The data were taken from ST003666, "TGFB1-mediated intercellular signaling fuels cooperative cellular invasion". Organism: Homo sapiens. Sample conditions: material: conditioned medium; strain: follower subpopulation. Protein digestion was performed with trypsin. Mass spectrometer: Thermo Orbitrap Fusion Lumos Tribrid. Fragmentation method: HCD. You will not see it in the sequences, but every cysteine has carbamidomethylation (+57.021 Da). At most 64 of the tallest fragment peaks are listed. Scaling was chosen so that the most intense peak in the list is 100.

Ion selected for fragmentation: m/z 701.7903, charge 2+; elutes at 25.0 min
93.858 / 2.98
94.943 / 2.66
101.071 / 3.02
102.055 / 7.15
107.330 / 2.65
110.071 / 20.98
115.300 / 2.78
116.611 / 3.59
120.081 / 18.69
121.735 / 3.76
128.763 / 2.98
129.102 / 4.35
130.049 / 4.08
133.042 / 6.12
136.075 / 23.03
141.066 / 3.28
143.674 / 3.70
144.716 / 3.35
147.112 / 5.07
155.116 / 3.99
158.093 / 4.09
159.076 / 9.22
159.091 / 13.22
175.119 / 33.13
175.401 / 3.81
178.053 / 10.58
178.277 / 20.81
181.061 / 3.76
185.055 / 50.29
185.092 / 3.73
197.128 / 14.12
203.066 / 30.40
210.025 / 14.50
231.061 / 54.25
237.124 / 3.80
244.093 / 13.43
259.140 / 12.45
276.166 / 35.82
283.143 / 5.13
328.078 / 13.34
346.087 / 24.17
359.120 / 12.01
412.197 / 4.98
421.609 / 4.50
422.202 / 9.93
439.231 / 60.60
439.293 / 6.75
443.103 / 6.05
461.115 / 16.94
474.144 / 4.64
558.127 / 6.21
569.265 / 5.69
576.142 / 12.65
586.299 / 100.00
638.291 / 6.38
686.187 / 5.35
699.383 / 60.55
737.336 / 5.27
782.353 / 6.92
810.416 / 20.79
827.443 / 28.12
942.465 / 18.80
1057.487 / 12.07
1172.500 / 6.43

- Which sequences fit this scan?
  * DDDDDQLFYTR	99%

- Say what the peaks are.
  {"immonium Q": 101.07, "immonium F": 120.08, "immonium Y": 136.08, "y1-NH3": 158.09, "y1": 175.12, "a2": 203.07, "b2": 231.06, "internal DQ": 244.09, "y2-NH3": 259.14, "y2": 276.17, "b3-H2O": 328.08, "b3": 346.09, "internal DDQ": 359.12, "y3-NH3": 422.20, "y3": 439.23, "b4-H2O": 443.10, "b4": 461.12, "internal DDDQ": 474.14, "b5-H2O": 558.13, "y4-NH3": 569.27, "b5": 576.14, "y4": 586.30, "b6-H2O": 686.19, "y5": 699.38, "y6-NH3": 810.42, "y6": 827.44, "y7": 942.47, "y8": 1057.49}